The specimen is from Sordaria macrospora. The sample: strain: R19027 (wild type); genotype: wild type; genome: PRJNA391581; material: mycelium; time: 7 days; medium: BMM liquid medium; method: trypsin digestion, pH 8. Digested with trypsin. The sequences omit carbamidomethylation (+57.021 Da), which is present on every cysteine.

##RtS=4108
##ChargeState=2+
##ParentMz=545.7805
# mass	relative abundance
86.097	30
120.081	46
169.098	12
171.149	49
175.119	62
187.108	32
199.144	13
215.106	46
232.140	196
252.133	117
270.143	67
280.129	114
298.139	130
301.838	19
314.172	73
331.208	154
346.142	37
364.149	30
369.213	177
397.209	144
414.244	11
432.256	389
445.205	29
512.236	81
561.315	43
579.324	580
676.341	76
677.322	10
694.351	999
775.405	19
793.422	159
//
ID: (-17.03)-QSVVDFTVGR
P(correct): 99%
Formula: C48H75N13O16
Precursor error: +0.9 ppm
Bonds covered: 7 of 9
Neutral mass: 1089.546 Da
Residues the ladder does not order: Q1-V3
What each peak is:
| m/z | ion |
|---|---|
| 120.081 | imm F |
| 169.098 | internal SV-H2O |
| 171.149 | internal VV-CO |
| 175.119 | y1 |
| 187.108 | internal SV |
| 199.144 | internal VV |
| 232.140 | y2 |
| 270.143 | a3 |
| 280.129 | b3-H2O |
| 298.139 | b3 |
| 314.172 | internal VVD |
| 331.208 | y3 |
| 346.142 | internal DFT-H2O |
| 364.149 | internal DFT |
| 369.213 | a4 |
| 397.209 | b4 |
| 414.244 | y4-H2O |
| 432.256 | y4 |
| 512.236 | b5 |
| 561.315 | y5-H2O |
| 579.324 | y5 |
| 676.341 | y6-H2O |
| 677.322 | y6-NH3 |
| 694.351 | y6 |
| 775.405 | y7-H2O |
| 793.422 | y7 |